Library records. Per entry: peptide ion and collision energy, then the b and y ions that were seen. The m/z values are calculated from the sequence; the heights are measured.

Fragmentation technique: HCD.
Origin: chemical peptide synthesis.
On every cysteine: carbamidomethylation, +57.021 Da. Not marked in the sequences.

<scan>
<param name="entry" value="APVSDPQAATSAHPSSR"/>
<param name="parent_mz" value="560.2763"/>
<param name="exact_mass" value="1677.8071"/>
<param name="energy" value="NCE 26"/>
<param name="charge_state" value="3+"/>
<mass_to_charge>169.10 223.62 268.17 292.15 327.67 349.18 355.20 371.19 421.71 446.24 457.23 470.22 492.75 556.78 583.29 605.30 617.30 654.33 662.82 695.34 706.33 741.36 755.87 766.37 804.39 837.41 842.41 913.45 938.46 984.49 1025.49 1096.53 1112.54 1209.60</mass_to_charge>
<relInt>250 6 139 28 5 6 39 10 24 244 22 172 29 31 90 999 57 51 201 20 823 61 497 26 67 10 88 53 12 61 5 15 11 8</relInt>
<ion>"b2" "y4(2+)" "b3" "y5(2+)" "y6(2+)" "y3" "b4" "y7(2+)" "y8(2+)" "y4" "y9(2+)" "b5" "y10(2+)" "y11(2+)" "y5" "y12(2+)" "b13(2+)" "y6" "y13(2+)" "b7" "y14(2+)" "y7" "y15(2+)" "b8" "y16(2+)" "b9" "y8" "y9" "b10" "y10" "b11" "b12" "y11" "y12"</ion>
</scan>

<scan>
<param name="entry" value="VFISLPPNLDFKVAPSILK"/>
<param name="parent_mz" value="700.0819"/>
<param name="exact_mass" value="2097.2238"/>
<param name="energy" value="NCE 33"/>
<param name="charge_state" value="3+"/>
<mass_to_charge>147.11 247.14 260.20 360.23 447.26 557.37 628.40 721.42 727.47 769.95 826.49 870.01 926.55 1002.63 1117.66 1441.84 1538.89</mass_to_charge>
<relInt>42 242 39 21 41 50 25 95 21 999 29 30 54 25 23 39 24</relInt>
<ion>"y1" "b2" "y2" "b3" "b4" "y5" "y6" "y13(2+)" "y7" "y14(2+)" "y15(2+)" "y16(2+)" "y17(2+)" "y9" "y10" "y13" "y14"</ion>
</scan>

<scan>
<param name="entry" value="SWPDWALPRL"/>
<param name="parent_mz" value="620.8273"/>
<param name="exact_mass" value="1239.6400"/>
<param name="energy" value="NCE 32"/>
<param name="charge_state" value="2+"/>
<mass_to_charge>132.10 274.12 371.17 378.23 385.26 484.27 498.34 569.38 755.46 870.48 967.54</mass_to_charge>
<relInt>58 306 29 22 284 425 229 363 662 382 999</relInt>
<ion>"y1" "b2" "b3" "y6(2+)" "y3" "y8(2+)" "y4" "y5" "y6" "y7" "y8"</ion>
</scan>

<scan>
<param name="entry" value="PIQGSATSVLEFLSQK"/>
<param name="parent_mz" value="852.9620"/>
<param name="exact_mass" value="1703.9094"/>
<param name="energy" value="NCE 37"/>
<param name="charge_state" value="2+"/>
<mass_to_charge>147.11 211.14 275.17 339.20 362.20 396.22 475.29 483.26 576.32 622.36 751.40 841.44 864.48 963.55 1050.58 1083.57 1151.63 1222.67 1366.72</mass_to_charge>
<relInt>322 999 184 576 861 145 480 75 74 543 343 77 468 146 198 70 141 71 276</relInt>
<ion>"y1" "b2" "y2" "b3" "y3" "b4" "y4" "b5" "y10(2+)" "y5" "y6" "b9" "y7" "y8" "y9" "b11" "y10" "y11" "y13"</ion>
</scan>

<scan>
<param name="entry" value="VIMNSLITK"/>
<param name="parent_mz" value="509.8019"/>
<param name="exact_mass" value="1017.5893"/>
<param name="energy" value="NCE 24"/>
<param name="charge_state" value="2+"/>
<mass_to_charge>147.11 213.16 248.16 344.20 361.24 403.73 458.24 460.27 474.33 561.36 658.36 675.40 806.44 919.53</mass_to_charge>
<relInt>164 700 64 36 29 101 12 109 15 43 10 171 999 94</relInt>
<ion>"y1" "b2" "y2" "b3" "y3" "y7(2+)" "b4" "y8(2+)" "y4" "y5" "b6" "y6" "y7" "y8"</ion>
</scan>

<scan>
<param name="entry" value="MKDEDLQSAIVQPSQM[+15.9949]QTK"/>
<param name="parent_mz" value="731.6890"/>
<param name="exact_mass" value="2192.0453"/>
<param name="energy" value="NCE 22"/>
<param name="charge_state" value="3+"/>
<mass_to_charge>147.11 418.20 474.21 482.23 509.73 523.25 531.77 566.27 588.31 615.81 651.31 667.34 679.83 732.32 738.35 835.40 860.38 947.41 963.46 1018.45 1062.52 1131.54 1230.60 1358.66</mass_to_charge>
<relInt>6 92 8 27 29 12 25 50 12 43 10 10 83 999 11 287 13 13 59 40 35 70 30 24</relInt>
<ion>"y1" "y7(2+)" "b8(2+)" "y8(2+)" "b9(2+)" "y4" "y9(2+)" "b10(2+)" "y10(2+)" "b11(2+)" "y5" "y12(2+)" "b12(2+)" "b6" "y6" "y7" "b7" "b8" "y8" "b9" "y9" "b10" "b11" "b12"</ion>
</scan>

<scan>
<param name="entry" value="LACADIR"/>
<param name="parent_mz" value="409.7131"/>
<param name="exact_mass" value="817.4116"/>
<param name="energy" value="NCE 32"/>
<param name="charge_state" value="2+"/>
<mass_to_charge>175.12 185.13 288.20 317.65 345.16 353.17 403.23 474.27 531.22 634.30 705.33</mass_to_charge>
<relInt>125 145 999 82 21 5 103 180 8 630 473</relInt>
<ion>"y1" "b2" "y2" "y5(2+)" "b3" "y6(2+)" "y3" "y4" "b5" "y5" "y6"</ion>
</scan>

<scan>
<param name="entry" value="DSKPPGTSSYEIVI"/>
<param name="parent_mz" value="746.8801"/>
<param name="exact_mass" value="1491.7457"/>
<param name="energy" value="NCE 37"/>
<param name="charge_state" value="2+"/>
<mass_to_charge>132.10 203.07 231.17 331.16 428.21 429.20 575.26 582.29 683.34 770.37 857.40 1020.46 1149.51 1162.60 1262.59</mass_to_charge>
<relInt>246 67 799 98 102 43 87 39 117 124 315 266 999 34 174</relInt>
<ion>"y1" "b2" "y2" "b3" "b4" "b9(2+)" "b11(2+)" "b6" "b7" "b8" "b9" "b10" "b11" "y11" "b12"</ion>
</scan>

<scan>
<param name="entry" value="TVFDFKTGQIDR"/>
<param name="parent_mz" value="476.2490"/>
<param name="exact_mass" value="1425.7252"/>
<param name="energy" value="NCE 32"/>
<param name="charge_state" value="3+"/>
<mass_to_charge>175.12 201.12 290.15 345.18 348.19 403.23 409.23 482.76 531.29 540.28 588.31 613.81 663.35 689.36 738.38 817.45 964.52 1079.55</mass_to_charge>
<relInt>188 253 43 3 3 54 214 371 70 214 423 519 24 999 4 214 91 31</relInt>
<ion>"y1" "b2" "y2" "y6(2+)" "b3" "y3" "y7(2+)" "y8(2+)" "y4" "y9(2+)" "y5" "y10(2+)" "y11(2+)" "y6" "b6" "y7" "y8" "y9"</ion>
</scan>

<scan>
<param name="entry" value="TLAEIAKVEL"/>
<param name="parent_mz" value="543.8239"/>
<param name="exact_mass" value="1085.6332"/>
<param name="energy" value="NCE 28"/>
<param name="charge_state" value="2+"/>
<mass_to_charge>132.10 215.14 261.14 286.18 336.72 360.21 364.22 413.76 415.22 436.76 478.28 488.31 493.30 528.30 559.34 599.34 672.43 727.43 801.47 826.50 872.51 955.55 985.59</mass_to_charge>
<relInt>117 854 31 223 15 27 4 3 176 23 21 168 15 48 368 39 330 24 295 102 999 108 16</relInt>
<ion>"y1" "b2" "y2" "b3" "y6(2+)" "y3" "b7(2+)" "b8(2+)" "b4" "y8(2+)" "b9(2+)" "y4" "y9(2+)" "b5" "y5" "b6" "y6" "b7" "y7" "b8" "y8" "b9" "y9"</ion>
</scan>

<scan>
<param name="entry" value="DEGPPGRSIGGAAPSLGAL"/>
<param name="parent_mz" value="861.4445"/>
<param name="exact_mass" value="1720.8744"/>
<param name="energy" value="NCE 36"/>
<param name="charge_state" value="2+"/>
<mass_to_charge>132.10 203.14 245.08 260.16 302.10 373.24 399.15 460.28 512.25 547.76 557.33 583.28 628.37 631.81 709.33 760.38 796.36 909.44 966.46 1023.49 1094.52 1165.56 1323.74 1349.64 1462.73</mass_to_charge>
<relInt>142 142 82 88 60 120 72 28 87 233 675 175 85 47 70 62 52 96 80 78 293 999 31 49 19</relInt>
<ion>"y1" "y2" "b2" "y3" "b3" "y4" "b4" "y5" "b11(2+)" "b12(2+)" "y6" "b13(2+)" "y7" "b14(2+)" "b7" "b17(2+)" "b8" "b9" "b10" "b11" "b12" "b13" "y15" "b15" "b16"</ion>
</scan>